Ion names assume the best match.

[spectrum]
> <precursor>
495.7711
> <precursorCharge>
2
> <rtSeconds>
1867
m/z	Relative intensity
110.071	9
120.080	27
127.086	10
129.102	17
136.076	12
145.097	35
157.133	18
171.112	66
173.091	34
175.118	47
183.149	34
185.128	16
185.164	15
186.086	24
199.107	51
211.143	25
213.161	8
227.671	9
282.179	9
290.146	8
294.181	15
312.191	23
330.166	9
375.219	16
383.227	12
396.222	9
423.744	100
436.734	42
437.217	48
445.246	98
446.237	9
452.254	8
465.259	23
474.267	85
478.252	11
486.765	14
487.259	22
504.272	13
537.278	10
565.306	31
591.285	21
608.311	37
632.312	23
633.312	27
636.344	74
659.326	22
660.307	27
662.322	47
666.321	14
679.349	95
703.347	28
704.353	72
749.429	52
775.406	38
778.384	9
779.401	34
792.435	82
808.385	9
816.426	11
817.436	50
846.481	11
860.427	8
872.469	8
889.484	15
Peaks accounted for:
y1 +R	175.118
y2 +D	290.146
y4 +K[+43.0058]F	608.311
y5 +A	679.349
y6 +L	792.435
y7 +P	889.484
y7 2+	445.246
b2 +TP	199.107
b3 +L	312.191
b4 +A	383.227
b7 +K[+43.0058]FD	816.426
y4-NH3	591.285
y5-NH3	662.322
y6-NH3	775.406
y7-NH3 2+	436.734
b3-H2O	294.181
a2	171.112
p-H2O 2+	486.765
p-NH3 2+	487.259
int. LA-CO	157.133
int. PL-CO	183.149
int. LA	185.128
int. PL	211.143
int. PLA	282.179
imm F	120.080
Matches: {"TPLAK[+43.0058]FDR": "90%"}
Mods: carbamylation on K5; Chemical formula: C44H71N13O13; Error: -1.8 ppm; Matched intensity: 46%; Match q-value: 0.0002; Measured neutral mass: 989.528 Da

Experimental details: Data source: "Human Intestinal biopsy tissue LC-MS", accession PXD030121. Taxon: Homo sapiens. Experimental condition: material: colon biopsy tissue; clinical group: severe ulcerative colitis; treatment: none (no infliximab history). Enzymatic digestion was performed using trypsin. Fragmentation by HCD; spectra measured on Orbitrap Exploris 480.